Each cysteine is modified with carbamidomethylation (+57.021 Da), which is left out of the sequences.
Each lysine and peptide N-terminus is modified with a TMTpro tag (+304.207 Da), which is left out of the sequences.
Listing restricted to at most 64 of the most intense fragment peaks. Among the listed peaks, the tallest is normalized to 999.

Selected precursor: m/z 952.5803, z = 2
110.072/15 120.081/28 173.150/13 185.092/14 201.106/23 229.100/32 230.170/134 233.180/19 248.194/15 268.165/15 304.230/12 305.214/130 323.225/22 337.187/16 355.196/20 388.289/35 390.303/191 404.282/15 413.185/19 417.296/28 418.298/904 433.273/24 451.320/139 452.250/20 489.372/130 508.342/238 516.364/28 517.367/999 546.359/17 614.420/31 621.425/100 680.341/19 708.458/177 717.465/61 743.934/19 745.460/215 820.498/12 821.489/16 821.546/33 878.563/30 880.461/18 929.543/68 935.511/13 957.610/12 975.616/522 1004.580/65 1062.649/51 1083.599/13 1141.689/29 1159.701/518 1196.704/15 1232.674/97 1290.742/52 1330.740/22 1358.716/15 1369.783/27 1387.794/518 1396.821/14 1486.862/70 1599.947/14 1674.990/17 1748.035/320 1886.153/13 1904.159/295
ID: LVPMPSPGLSLGK, 0.99
Theoretical neutral mass: 1903.1462 Da; Share of listed intensity explained: 84%; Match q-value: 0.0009; Protein match: Short-chain specific acyl-CoA dehydrogenase, mitochondrial (ACADS, A0A9F5IRZ8); Location: 180-192; Peptide ends: one end was not made by the enzyme; Order not shown by the fragments: none
Peak assignments: 185.092 -> internal PS; 201.106 -> internal PM-CO; 229.100 -> internal PM; 268.165 -> internal PGL; 305.214 -> cleaved tag; 355.196 -> internal SPGL; 390.303 -> a1; 413.185 -> internal PMPS; 418.298 -> b1; 451.320 -> y1; 452.250 -> internal PSPGL; 489.372 -> a2; 508.342 -> y2; 517.367 -> b2; 614.420 -> b3; 621.425 -> y3; 708.458 -> y4; 717.465 -> a4; 743.934 -> y12++; 745.460 -> b4; 821.546 -> y5; 878.563 -> y6; 929.543 -> b6; 957.610 -> y7-H2O; 975.616 -> y7; 1062.649 -> y8; 1141.689 -> y9-H2O; 1159.701 -> y9; 1196.704 -> b9; 1290.742 -> y10; 1369.783 -> y11-H2O; 1387.794 -> y11; 1396.821 -> b11; 1486.862 -> y12; 1904.159 -> precursor

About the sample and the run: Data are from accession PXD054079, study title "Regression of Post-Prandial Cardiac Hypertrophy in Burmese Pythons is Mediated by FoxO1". Derived from Python bivittatus. Enzymatic digestion was performed using trypsin. For these measurements the instrument was Q Exactive HF-X. Where isotope peaks gave a fragment's charge, it was converted to its singly charged m/z.